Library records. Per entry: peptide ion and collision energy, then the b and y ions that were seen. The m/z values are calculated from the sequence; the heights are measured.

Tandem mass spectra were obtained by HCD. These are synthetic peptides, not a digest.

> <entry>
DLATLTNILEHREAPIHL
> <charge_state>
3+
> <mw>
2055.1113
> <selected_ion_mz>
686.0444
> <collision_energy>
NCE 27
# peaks
132.102 6 y1; 229.118 68 b2; 269.161 17 y2; 300.155 30 b3; 401.203 20 b4;
479.298 9 y4; 486.772 6 y8^2; 550.335 3 y5; 551.294 10 y9^2; 607.836 11 y10^2;
611.327 2 b11^2; 615.335 2 b6; 664.378 7 y11^2; 679.377 2 y6; 721.399 24 y12^2;
771.923 84 y13^2; 828.465 61 y14^2; 835.478 4 y7; 842.462 3 b8; 878.989 87 y15^2;
894.486 18 b16^2; 914.507 100 y16^2; 963.016 2 b17^2; 972.537 3 y8; 1101.580 2 y9;
1214.664 2 y10

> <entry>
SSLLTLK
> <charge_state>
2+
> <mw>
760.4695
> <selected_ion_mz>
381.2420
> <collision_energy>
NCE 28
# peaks
147.113 23 y1; 175.071 42 b2; 260.197 21 y2; 288.155 5 b3; 294.210 8 y5^2;
337.726 4 y6^2; 361.245 41 y3; 474.329 72 y4; 502.287 1 b5; 587.413 100 y5;
674.445 38 y6

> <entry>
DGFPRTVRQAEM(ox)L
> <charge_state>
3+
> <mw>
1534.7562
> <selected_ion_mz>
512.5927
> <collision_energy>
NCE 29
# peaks
132.102 27 y1; 173.056 4 b2; 279.137 7 y2; 320.124 5 b3; 465.251 2 b8^2;
529.281 2 b9^2; 564.799 9 b10^2; 608.827 31 y10^2; 629.320 100 b11^2; 674.326 1 b6;
682.361 7 y11^2; 702.838 74 b12^2; 710.872 2 y12^2

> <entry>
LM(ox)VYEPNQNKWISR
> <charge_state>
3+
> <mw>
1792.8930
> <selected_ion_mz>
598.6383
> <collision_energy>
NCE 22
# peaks
175.119 1 y1; 261.127 23 b2; 360.195 10 b3; 375.235 1 y3; 402.230 1 y6^2;
523.258 2 b4; 571.807 23 y9^2; 636.328 9 y10^2; 652.301 3 b5; 689.409 1 y5;
717.860 46 y11^2; 767.394 100 y12^2; 803.452 1 y6; 840.912 9 y13^2; 1045.554 1 y8;
1142.607 1 y9

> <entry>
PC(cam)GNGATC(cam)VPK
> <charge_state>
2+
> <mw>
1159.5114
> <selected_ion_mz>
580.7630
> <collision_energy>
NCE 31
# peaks
147.113 10 y1; 244.166 100 y2; 258.091 39 b2; 315.112 7 b3; 343.234 5 y3;
429.155 10 b4; 503.265 4 y4; 532.237 20 y10^2; 557.214 5 b6; 604.312 14 y5;
658.261 5 b7; 675.349 4 y6; 732.371 18 y7; 818.292 8 b8; 846.414 7 y8;
903.435 53 y9; 917.360 28 b9; 1063.466 34 y10

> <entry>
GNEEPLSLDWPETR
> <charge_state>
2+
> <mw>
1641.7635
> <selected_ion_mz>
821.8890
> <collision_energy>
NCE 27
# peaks
172.072 16 b2; 175.119 2 y1; 276.167 7 y2; 301.114 25 b3; 405.209 2 y3;
430.157 15 b4; 502.262 45 y4; 527.210 2 b5; 558.788 1 y9^2; 607.314 57 y10^2;
640.294 6 b6; 671.836 4 y11^2; 688.341 33 y5; 727.326 5 b7; 736.357 1 y12^2;
803.368 24 y6; 840.410 4 b8; 916.452 17 y7; 955.437 2 b9; 1003.484 32 y8;
1116.568 7 y9; 1141.516 4 b10; 1213.621 100 y10; 1342.664 6 y11; 1471.706 1 y12

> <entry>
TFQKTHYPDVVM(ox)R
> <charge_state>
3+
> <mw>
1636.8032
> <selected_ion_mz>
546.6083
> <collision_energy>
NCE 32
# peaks
175.119 11 y1; 211.115 1 y3^2; 249.123 26 b2; 322.154 3 y2; 366.689 71 y6^2;
372.195 12 b6^2; 377.182 5 b3; 421.223 10 y3; 448.221 11 y7^2; 453.727 9 b7^2;
505.277 3 b4; 516.750 7 y8^2; 520.291 25 y4; 559.767 4 b9^2; 567.274 7 y9^2;
606.325 4 b5; 609.301 2 b10^2; 631.322 19 y10^2; 635.318 24 y5; 695.351 21 y11^2;
732.371 100 y6; 743.383 26 b6; 768.885 6 y12^2; 895.434 14 y7; 906.447 12 b7;
1032.493 6 y8; 1133.541 4 y9

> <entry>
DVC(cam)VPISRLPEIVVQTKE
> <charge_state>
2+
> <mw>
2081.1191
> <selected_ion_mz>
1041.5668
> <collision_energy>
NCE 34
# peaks
148.060 5 y1; 215.103 18 b2; 276.155 46 y2; 375.133 100 b3; 377.203 43 y3;
474.202 16 b4; 505.262 18 y4; 569.308 5 b10^2; 604.330 22 y5; 633.829 13 b11^2;
690.371 17 b12^2; 703.398 10 y6; 804.970 19 y14^2; 816.483 5 y7; 927.472 9 b8;
934.519 5 y16^2; 984.053 7 y17^2; 1040.556 14 b9; 1042.578 7 y9; 1266.651 23 b11;
1379.735 12 b12; 1478.804 15 b13; 1577.872 10 b14; 1608.932 7 y14

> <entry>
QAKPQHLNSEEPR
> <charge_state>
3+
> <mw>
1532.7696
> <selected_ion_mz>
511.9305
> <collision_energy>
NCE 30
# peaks
110.071 21 imm(H); 175.119 10 y1; 200.103 4 b2; 272.172 45 y2; 345.688 3 b6^2;
366.170 3 y6^2; 401.214 12 y3; 491.241 25 y8^2; 530.257 10 y4; 603.797 71 y10^2;
617.289 44 y5; 667.844 33 y11^2; 703.363 5 y12^2; 731.332 100 y6; 844.416 36 y7;
981.475 14 y8